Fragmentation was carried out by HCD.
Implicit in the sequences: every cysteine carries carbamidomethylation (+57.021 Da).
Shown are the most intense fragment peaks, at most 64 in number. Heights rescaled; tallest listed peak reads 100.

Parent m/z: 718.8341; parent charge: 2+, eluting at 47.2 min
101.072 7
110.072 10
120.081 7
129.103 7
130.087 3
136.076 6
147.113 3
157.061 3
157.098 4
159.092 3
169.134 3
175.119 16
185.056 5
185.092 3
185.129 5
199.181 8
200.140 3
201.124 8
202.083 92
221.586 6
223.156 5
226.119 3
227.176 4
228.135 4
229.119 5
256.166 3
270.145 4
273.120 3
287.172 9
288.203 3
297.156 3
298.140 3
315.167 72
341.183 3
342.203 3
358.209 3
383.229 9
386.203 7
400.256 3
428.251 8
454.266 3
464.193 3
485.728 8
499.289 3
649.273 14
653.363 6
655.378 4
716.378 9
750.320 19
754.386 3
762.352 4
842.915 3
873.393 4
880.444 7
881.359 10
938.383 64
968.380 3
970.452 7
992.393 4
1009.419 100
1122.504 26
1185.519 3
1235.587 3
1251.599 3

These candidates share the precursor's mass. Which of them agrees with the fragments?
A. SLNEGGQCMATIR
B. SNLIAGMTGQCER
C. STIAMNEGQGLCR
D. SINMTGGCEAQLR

Best fit: B
b and y ion matches: 5 for A, 13 for B, 1 for C and 5 for D.

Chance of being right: 99%
Labelled peaks: 101.072 -> Imm-Q, 175.119 -> y1, 185.056 -> b2-NH3, 185.129 -> IA internal, 199.181 -> LI-CO internal, 200.140 -> NL-CO internal, 202.083 -> b2, 227.176 -> LI internal, 228.135 -> NL internal, 287.172 -> a3, 297.156 -> b3-H2O, 298.140 -> b3-NH3, 315.167 -> b3, 400.256 -> a4, 428.251 -> b4, 464.193 -> y3, 499.289 -> b5, 649.273 -> y5, 750.320 -> y6, 881.359 -> y7, 938.383 -> y8, 992.393 -> y9-NH3, 1009.419 -> y9, 1122.504 -> y10, 1235.587 -> y11